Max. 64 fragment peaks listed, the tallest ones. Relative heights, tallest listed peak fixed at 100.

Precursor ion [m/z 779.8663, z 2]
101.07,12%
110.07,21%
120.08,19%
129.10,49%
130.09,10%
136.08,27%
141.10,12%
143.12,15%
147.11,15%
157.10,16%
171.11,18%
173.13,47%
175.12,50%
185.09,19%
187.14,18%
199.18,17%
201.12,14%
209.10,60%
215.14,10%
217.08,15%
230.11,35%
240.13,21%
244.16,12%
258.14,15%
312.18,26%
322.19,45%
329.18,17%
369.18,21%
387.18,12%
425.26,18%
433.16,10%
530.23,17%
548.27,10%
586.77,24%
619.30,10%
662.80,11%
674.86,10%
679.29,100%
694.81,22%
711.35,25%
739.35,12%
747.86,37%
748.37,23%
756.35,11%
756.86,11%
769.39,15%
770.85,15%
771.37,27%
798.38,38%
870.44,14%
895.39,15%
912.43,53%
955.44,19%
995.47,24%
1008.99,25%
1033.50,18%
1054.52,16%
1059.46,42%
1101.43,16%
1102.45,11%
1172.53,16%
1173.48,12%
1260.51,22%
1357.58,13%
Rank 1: GLSELM[Oxidation]NSGNDIHR
Estimated confidence: 99%
Theoretical neutral mass: 1557.7206 Da | Intensity explained: 35% | Bond coverage: 10 of 13 | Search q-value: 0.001 | Neutral mass: 1557.718 Da | Order taken from the database: G1-L2, G9-D11
Fragment ions:
175.12,y1
312.18,y2
425.26,y3
711.35,y6
798.38,y7
912.43,y8
1059.46,y9
530.23,y9++
586.77,y10++
694.81,y12++
171.11,b2
258.14,b3
387.18,b4
895.39,y8-NH3
995.47,y9-CH4SO
240.13,b3-H2O
369.18,b4-H2O
955.44,b10-CH4SO
143.12,a2
110.07,H immonium

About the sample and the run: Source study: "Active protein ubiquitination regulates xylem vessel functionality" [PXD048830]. Sample origin: Arabidopsis thaliana. Conditions of this sample: material: seedling; treatment: dexamethasone (DEX); dose: 10 uM; time: 6 h; medium: Murashige and Skoog medium; extract: ubiquitin remnant (K-ε-GG) peptide immunoprecipitation. Protein digestion was performed with trypsin. Recorded with HCD fragmentation (instrument: Q Exactive Plus).